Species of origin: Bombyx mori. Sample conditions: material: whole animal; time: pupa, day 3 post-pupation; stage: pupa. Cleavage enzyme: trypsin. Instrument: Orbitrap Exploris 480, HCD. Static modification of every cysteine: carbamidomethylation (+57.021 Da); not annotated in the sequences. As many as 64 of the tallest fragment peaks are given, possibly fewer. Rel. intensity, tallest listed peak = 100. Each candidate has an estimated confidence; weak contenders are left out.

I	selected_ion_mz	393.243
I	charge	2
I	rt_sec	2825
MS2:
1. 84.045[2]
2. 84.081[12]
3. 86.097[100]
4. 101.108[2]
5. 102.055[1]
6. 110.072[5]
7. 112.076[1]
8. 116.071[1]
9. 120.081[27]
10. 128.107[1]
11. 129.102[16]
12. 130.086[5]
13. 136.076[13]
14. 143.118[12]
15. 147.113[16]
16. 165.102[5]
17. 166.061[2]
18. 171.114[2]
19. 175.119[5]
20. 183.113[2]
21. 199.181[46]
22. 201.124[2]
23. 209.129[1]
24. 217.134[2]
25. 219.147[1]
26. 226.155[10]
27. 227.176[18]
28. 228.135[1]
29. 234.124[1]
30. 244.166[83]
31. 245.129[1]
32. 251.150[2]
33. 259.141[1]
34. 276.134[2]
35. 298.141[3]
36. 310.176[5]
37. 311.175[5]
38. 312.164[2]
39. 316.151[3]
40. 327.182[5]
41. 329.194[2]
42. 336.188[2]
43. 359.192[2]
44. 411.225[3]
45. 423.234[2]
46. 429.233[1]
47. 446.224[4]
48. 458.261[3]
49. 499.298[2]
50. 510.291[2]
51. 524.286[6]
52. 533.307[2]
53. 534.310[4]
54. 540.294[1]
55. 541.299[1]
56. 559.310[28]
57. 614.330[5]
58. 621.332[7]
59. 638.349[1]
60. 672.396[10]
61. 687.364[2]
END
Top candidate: IILSDPK
Probability correct: 0.99
Modifications: none; Elemental formula: C36H64N8O11; Bond coverage: 6 of 6; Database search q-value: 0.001; Stretches of unproven order: none
Fragment annotation: imm(L/I) at 86.10 | y2 at 244.17 | a2 at 199.18 | y5 at 559.31 | b2 at 227.18 | y1 at 147.11 | y1-H2O at 129.10 | imm(K-NH3) at 84.08 | y2-H2O at 226.16 | y6 at 672.40 | y1-NH3 at 130.09 | y4 at 446.22 | int(LSD-H2O) at 298.14 | int(LSD) at 316.15 | imm(K) at 101.11 | y3 at 359.19 | int(LS-H2O) at 183.11 | int(LS) at 201.12 | int(ILSD) at 429.23 | y5-H2O at 541.30